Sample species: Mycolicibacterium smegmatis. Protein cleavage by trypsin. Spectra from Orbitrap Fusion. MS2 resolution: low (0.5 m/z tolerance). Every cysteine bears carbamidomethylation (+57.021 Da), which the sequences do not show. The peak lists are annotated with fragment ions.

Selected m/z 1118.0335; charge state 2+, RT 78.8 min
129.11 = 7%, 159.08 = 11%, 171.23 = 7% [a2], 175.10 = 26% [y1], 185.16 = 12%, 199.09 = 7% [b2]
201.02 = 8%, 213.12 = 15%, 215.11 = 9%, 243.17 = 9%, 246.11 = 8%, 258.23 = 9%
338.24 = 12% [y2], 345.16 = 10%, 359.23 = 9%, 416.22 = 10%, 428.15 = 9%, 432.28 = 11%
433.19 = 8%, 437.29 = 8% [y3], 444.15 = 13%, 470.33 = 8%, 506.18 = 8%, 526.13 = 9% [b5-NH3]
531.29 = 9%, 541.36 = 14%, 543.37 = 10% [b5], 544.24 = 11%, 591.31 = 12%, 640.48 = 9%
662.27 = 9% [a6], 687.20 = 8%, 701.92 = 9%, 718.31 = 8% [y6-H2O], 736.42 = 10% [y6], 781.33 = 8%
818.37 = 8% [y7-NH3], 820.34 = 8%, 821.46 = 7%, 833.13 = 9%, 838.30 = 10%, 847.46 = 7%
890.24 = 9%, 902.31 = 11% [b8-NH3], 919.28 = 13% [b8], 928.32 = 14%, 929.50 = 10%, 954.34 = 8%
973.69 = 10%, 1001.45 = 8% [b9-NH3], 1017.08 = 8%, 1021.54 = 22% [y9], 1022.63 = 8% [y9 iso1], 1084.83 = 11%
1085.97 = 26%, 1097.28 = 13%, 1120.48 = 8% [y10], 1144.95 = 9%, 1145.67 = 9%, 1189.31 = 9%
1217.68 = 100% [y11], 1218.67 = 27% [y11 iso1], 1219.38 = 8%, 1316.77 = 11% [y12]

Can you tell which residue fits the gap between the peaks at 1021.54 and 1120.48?
Taking the difference yields 98.94, in agreement with valine (V), residue mass 99.07.

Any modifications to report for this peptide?
Yes, the peptide has oxidation on M6.

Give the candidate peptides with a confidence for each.
VVDDNM(ox)NDVPVGEVGEIVYR 99%

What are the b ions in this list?
b2, b5 and b8.

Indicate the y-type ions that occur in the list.
y1, y2, y3, y6, y9, y10, y11 and y12.

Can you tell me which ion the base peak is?
The signal at m/z 1217.68 is annotated y11: the last 11 residues (PVGEVGEIVYR), charge 1+.